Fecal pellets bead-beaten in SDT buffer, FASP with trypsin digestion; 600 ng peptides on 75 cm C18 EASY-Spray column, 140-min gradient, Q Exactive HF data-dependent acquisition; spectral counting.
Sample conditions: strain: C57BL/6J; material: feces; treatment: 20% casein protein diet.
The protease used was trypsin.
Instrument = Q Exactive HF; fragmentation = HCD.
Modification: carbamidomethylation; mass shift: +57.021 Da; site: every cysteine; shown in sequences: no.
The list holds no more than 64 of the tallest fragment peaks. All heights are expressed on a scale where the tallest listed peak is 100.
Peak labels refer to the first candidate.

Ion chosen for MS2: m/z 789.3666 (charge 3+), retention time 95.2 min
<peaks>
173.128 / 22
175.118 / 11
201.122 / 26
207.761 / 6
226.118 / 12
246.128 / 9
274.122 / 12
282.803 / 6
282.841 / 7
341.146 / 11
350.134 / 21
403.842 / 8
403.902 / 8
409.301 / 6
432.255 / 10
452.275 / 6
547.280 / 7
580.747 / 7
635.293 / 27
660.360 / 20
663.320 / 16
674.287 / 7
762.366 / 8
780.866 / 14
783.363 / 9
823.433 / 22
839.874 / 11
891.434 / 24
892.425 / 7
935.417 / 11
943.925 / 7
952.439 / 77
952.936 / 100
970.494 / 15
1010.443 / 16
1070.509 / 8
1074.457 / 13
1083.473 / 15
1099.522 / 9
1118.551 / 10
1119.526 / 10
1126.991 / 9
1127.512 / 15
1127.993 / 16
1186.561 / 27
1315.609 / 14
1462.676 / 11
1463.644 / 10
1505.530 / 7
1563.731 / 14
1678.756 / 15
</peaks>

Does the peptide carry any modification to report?
None to report.

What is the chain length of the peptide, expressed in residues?
It contains 19 residues.

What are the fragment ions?
173.128 (a2); 175.118 (y1); 201.122 (b2); 226.118 (PQ internal); 341.146 (DPQ internal); 350.134 (SFD internal); 432.255 (y3); 547.280 (y4); 660.360 (y5); 783.363 (parent-H2O^3); 823.433 (y6); 839.874 (y13^2); 943.925 (y15-NH3^2); 952.439 (y15^2); 952.936 (y15^2 M+1); 970.494 (y7); 1074.457 (y17-H2O^2); 1083.473 (y17^2); 1099.522 (y8); 1126.991 (y18^2); 1186.561 (y9); 1315.609 (y10); 1462.676 (y11); 1563.731 (y12); 1678.756 (y13)

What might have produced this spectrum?
1) ISFDPQDTFESEFYLDEKR | firm

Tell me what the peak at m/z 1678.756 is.
At m/z 1678.756: y13, corresponding to the last 13 residues (DTFESEFYLDEKR), charge 1+.